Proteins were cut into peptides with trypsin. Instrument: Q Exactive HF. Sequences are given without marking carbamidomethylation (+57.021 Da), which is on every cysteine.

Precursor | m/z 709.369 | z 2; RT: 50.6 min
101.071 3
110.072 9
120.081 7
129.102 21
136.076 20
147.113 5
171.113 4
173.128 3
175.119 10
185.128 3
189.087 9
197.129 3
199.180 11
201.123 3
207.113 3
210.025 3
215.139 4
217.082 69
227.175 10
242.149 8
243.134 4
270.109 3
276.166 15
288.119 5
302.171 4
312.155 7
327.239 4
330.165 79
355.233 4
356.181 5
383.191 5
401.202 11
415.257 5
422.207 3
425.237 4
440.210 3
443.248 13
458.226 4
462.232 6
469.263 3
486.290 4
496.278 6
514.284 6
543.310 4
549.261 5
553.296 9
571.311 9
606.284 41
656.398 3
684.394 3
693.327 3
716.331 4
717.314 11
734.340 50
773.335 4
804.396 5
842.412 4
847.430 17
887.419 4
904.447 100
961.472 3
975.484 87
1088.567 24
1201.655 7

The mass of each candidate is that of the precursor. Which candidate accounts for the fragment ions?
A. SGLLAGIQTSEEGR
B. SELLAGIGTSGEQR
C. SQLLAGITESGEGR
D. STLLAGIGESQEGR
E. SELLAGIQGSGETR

E, peptide SELLAGIQGSGETR.

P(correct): 0.99
Identified fragments: 175.12 y(1) | 276.17 y(2) | 462.23 y(4) | 549.26 y(5) | 606.28 y(6) | 734.34 y(7) | 847.43 y(8) | 904.45 y(9) | 975.48 y(10) | 1088.57 y(11) | 1201.66 y(12) | 217.08 b(2) | 330.17 b(3) | 443.25 b(4) | 514.28 b(5) | 571.31 b(6) | 684.39 b(7) | 716.33 y(7)-H2O | 717.31 y(7)-NH3 | 887.42 y(9)-NH3 | 312.16 b(3)-H2O | 425.24 b(4)-H2O | 496.28 b(5)-H2O | 553.30 b(6)-H2O | 189.09 a(2) | 302.17 a(3) | 415.26 a(4) | 486.29 a(5) | 543.31 a(6) | 656.40 a(7) | 171.11 internal GI | 185.13 internal LA | 199.18 internal LL-CO | 215.14 internal EL-CO | 227.18 internal LL | 242.15 internal IQ | 243.13 internal EL | 270.11 internal GET-H2O | 288.12 internal GET | 355.23 internal LLAG | 101.07 Imm-Q